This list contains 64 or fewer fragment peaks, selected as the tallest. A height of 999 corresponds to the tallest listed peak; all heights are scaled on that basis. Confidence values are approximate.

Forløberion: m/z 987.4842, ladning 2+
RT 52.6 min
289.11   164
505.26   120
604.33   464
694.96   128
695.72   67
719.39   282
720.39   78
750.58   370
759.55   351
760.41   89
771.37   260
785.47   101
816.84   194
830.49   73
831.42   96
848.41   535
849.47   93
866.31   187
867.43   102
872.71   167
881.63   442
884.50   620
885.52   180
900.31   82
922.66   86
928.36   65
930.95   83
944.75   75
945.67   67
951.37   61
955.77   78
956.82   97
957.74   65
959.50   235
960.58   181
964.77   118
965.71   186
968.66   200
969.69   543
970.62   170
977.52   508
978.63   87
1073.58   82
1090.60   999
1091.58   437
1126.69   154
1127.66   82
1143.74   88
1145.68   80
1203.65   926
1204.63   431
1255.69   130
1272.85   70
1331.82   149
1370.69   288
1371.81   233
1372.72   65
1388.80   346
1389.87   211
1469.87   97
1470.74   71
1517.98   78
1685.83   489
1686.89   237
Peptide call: IVEDEGKLLEEDVTDNR
Conf.: secure
PTMs: none
Formula: C82H136N22O34
Theoretical neutral mass: 1972.9589 Da
Precursor mass error: -2.6 ppm
Share of listed intensity explained: 78%
Bonds covered: 14 of 16
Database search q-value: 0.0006
From protein: Alpha-glucosidase (SAMN02745229_02844, A0A1M5ZZ77)
Position in protein: 241-257
Stretches of unproven order: T14-D15, N16-R17
Annotated peaks: y2 (289.11), y4 (505.26), y5 (604.33), y12 2+ (694.96), y6 (719.39), y6 iso1 (720.39), y13-H2O 2+ (750.58), y13 2+ (759.55), b7 (771.37), y14 2+ (816.84), y7-H2O (830.49), y7-NH3 (831.42), y7 (848.41), y7 iso1 (849.47), y15 2+ (881.63), b8 (884.50), b8 iso1 (885.52), y16 2+ (930.95), y8-H2O (959.50), y8-H2O iso1 (960.58), y8 (977.52), y9-NH3 (1073.58), y9 (1090.60), y9 iso1 (1091.58), b10 (1126.69), b10 iso1 (1127.66), y10 (1203.65), y10 iso1 (1204.63), b11 (1255.69), y11 (1331.82), b12 (1370.69), b12 iso1 (1371.81), y12 (1388.80), y12 iso1 (1389.87), b13 (1469.87), b13 iso1 (1470.74), y13 (1517.98), b15 (1685.83), b15 iso1 (1686.89)

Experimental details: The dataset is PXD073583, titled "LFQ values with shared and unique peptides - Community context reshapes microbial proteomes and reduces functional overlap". Synthetic consortia of gut-derived bacteria were grown as single cultures, pairwise cultures and four-member communities in YCFA medium with wheat straw fiber or fructose as the carbon source. Proteomes of cell pellets and supernatants were profiled to test how community partners, versus carbon source, shape each species' protein abundance and functional overlap. Sample conditions: medium: YCFA medium. Proteolysis: trypsin. Ions fragmented via CID. Fragment m/z values are accurate only to about 0.5.